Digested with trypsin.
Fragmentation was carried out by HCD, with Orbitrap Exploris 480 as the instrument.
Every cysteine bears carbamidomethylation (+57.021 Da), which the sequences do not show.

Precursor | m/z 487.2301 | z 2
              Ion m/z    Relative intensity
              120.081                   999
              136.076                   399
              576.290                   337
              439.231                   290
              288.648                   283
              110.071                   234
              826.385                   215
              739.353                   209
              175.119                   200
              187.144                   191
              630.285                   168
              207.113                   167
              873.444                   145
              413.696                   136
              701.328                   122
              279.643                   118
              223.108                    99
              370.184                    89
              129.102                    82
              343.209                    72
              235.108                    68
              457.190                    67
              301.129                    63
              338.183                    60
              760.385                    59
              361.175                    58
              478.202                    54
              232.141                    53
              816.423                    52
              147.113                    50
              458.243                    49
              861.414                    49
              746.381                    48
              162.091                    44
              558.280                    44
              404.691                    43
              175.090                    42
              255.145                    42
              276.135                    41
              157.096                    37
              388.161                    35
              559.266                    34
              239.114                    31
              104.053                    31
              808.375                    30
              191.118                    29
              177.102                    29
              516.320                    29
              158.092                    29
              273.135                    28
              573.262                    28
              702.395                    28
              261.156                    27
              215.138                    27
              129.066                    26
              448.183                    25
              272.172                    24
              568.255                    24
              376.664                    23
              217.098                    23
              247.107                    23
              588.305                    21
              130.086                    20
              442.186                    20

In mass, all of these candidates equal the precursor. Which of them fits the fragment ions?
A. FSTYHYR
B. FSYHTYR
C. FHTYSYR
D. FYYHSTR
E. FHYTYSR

B. b and y ions with a match: 7 for A, 10 for B, 4 for C, 3 for D and 3 for E.

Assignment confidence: secure, 99%
Ion assignments: 175.12 [y1 +R], 338.18 [y2 +Y], 439.23 [y3 +T], 576.29 [y4 +H], 288.65 [y4^2+], 739.35 [y5 +Y], 370.18 [y5^2+], 826.39 [y6 +S], 413.70 [y6^2+], 235.11 [b2 +FS], 158.09 [y1-NH3], 558.28 [y4-H2O], 559.27 [y4-NH3], 279.64 [y4-H2O^2+], 361.18 [y5-H2O^2+], 808.38 [y6-H2O], 404.69 [y6-H2O^2+], 217.10 [b2-H2O], 207.11 [a2], 239.11 [internal-HT], 273.14 [internal-YH-CO], 301.13 [internal-YH], 388.16 [internal-SYH], 110.07 [immonium H], 120.08 [immonium F], 136.08 [immonium Y]